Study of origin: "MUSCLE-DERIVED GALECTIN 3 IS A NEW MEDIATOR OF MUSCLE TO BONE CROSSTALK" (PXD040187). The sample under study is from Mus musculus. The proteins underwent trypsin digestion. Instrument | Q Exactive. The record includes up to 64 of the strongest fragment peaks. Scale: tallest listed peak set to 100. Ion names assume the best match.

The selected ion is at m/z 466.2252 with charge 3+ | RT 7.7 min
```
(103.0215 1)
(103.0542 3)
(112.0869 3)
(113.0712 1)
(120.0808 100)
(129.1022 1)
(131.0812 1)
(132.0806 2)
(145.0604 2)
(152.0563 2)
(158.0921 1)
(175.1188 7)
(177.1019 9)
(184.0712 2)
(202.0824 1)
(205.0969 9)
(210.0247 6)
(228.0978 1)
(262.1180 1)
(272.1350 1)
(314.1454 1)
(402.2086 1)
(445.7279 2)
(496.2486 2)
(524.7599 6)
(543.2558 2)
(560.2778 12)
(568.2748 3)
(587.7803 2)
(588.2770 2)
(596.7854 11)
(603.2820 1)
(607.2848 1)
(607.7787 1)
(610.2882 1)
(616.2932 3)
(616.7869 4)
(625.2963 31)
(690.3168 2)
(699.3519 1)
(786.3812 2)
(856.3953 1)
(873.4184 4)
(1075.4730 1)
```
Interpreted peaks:
175.1188 → y1
560.2778 → y5
402.2086 → y7^2+
445.7279 → y8^2+
496.2486 → y9^2+
524.7599 → y10^2+
568.2748 → y11^2+
596.7854 → y12^2+
625.2963 → y13^2+
205.0969 → b2
262.1180 → b3
158.0921 → y1-NH3
272.1350 → y2-NH3
543.2558 → y5-NH3
699.3519 → y6-NH3
786.3812 → y7-NH3
873.4184 → y8-NH3
587.7803 → y12-H2O^2+
588.2770 → y12-NH3^2+
616.2932 → y13-H2O^2+
616.7869 → y13-NH3^2+
177.1019 → a2
145.0604 → int. GS
184.0712 → int. SN-H2O
202.0824 → int. SN
112.0869 → imm(R-NH3)
120.0808 → imm(F)
Rank 1: FGGSGTSSRPSSNR
Conf.: confident, 99%
Precursor mass error: +3.3 ppm
Bonds covered: 9 of 13
Source protein: Vimentin (Vim, P20152)
Protein positions: 15-28
Organism: Mus musculus
Precursor neutral mass: 1395.654 Da
Order not fixed by the main ion series: S8-R9, P10-N13